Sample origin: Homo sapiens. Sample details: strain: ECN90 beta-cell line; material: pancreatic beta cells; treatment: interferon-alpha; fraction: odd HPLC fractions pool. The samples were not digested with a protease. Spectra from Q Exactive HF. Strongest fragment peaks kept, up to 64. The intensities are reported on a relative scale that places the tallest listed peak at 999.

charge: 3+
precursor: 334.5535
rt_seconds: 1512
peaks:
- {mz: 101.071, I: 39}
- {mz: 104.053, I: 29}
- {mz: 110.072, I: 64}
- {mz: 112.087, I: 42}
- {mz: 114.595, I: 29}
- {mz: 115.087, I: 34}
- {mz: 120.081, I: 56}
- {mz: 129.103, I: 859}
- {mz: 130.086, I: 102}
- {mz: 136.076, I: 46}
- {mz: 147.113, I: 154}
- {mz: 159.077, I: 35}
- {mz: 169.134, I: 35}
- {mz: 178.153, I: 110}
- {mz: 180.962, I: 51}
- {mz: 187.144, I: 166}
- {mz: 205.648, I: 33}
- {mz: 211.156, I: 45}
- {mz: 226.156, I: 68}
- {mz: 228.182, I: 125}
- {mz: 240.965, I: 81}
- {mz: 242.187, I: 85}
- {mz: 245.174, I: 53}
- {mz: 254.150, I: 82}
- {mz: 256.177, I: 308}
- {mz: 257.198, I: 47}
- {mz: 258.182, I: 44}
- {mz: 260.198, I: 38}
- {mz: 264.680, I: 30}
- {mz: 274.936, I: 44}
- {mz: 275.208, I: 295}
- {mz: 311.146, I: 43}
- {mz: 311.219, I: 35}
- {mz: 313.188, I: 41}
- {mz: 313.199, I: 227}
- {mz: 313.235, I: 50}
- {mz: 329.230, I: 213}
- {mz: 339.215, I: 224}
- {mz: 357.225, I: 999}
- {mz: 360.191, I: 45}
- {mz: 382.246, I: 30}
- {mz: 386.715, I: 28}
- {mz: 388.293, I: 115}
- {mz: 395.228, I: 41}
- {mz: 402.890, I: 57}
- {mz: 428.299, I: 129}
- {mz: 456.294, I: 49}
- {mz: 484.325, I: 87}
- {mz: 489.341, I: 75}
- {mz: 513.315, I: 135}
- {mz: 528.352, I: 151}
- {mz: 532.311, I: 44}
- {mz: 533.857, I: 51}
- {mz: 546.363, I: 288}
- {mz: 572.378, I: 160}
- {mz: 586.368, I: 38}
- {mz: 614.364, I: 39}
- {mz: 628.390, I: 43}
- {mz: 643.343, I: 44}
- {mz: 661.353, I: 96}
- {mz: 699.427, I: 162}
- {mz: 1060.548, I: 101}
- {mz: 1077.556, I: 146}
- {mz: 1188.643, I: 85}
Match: RVTVGTIKK (confident, 99%)
Error: -0.6 ppm
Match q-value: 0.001
From protein: Polycomb group RING finger protein 5 (PCGF5, Q86SE9)
Organism: Homo sapiens
Order not fixed by the main ion series: R1-V2
Peak assignments:
ion	m/z
Imm-R-NH3	112.09
b2-NH3^2	120.08
y1-H2O	129.10
y1-NH3	130.09
y1	147.11
internal GT	159.08
a2	228.18
internal IK	242.19
y4^2	245.17
b2	256.18
y2-H2O	257.20
y2-NH3	258.18
y5-H2O^2	264.68
y2	275.21
a3	329.23
b3-H2O	339.22
b3	357.23
y3	388.29
a4	428.30
b4	456.29
y4	489.34
b5	513.32
y5-H2O	528.35
y5	546.36
a6	586.37
b6	614.36